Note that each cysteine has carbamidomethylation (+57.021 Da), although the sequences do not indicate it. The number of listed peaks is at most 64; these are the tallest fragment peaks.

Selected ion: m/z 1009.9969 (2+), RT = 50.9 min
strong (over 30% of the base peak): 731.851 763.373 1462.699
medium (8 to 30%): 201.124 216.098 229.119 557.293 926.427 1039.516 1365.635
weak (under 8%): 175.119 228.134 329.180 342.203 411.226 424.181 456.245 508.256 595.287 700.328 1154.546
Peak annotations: 175.12 y1; 201.12 a2; 216.10 internal NT; 228.13 internal IN; 229.12 b2; 329.18 internal INT; 342.20 b3; 424.18 internal PPND; 456.25 b4; 508.26 y4; 557.29 b5; 595.29 y5; 700.33 internal PPNDLY; 731.85 y13^2; 763.37 y7; 926.43 y8; 1039.52 y9; 1154.55 y10; 1365.64 y12; 1462.70 y13
Ranked matches:
* DLINTPPNDLYPASFADR [99%]
Formula: C90H135N23O30
Precursor mass error: +2.3 ppm
Intensity explained: 99%
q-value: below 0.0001
From protein: Probable cytosol aminopeptidase (pepA, A0A9R0U7J2)
Location: 186-203
Precursor neutral mass: 2017.979 Da
Residues the ladder does not order: D1-L2, P7-N8, P12-A13, F15-D17

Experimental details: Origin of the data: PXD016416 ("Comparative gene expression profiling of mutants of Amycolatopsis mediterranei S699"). The sample was prepared from Amycolatopsis mediterranei S699. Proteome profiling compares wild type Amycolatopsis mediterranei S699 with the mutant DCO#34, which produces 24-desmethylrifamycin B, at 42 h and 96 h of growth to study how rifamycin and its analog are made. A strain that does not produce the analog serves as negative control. Recorded for this sample: material: cells. The peptides come from proteins digested with trypsin. Source instrument: Q Exactive.